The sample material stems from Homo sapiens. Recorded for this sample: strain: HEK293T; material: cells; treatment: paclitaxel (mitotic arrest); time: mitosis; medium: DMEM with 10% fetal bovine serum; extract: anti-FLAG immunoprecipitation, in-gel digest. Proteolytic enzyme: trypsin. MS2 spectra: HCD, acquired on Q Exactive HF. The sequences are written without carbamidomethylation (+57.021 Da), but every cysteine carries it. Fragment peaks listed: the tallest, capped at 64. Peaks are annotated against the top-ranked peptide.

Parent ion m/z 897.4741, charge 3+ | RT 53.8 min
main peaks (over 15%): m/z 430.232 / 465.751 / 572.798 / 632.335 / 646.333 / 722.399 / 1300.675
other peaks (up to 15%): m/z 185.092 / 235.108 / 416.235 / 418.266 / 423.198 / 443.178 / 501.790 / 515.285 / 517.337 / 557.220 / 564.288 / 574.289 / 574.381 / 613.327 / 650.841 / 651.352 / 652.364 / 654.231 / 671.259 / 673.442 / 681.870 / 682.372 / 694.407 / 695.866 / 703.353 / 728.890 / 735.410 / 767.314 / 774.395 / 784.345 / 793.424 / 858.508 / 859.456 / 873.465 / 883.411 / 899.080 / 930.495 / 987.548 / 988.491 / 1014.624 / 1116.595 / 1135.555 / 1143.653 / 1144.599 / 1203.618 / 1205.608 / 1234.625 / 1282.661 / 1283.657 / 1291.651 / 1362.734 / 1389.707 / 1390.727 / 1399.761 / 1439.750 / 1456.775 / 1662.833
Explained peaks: int PS = 185.09, int AY = 235.11, y4 = 418.27, int HAVD = 423.20, b7++ = 430.23, int PSEE = 443.18, b8++ = 465.75, b9++ = 515.29, y5 = 517.34, int PSEEN = 557.22, b10-NH3++ = 564.29, b10++ = 572.80, b11++ = 646.33, y12++ = 650.84, int PSEENN = 671.26, a6 = 694.41, b12++ = 695.87, b6 = 722.40, y8 = 858.51, b7 = 859.46, b8 = 930.50, y9 = 987.55, y10 = 1116.60, b10 = 1144.60, y11 = 1203.62, y12-H2O = 1282.66, y12-NH3 = 1283.66, b11 = 1291.65, y12 = 1300.68, a12 = 1362.73, b12 = 1390.73
Peptide candidates: {"RAYLFAHAVDFVPSEENNLVGTLK": 0.99}
PTMs: none; Chemical formula: C123H188N32O36; Calculated mass: 2689.3864 Da; Bonds covered: 13 of 23; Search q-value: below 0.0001; Residues whose order the peaks leave open: R1-A6, N17-L19, G21-K24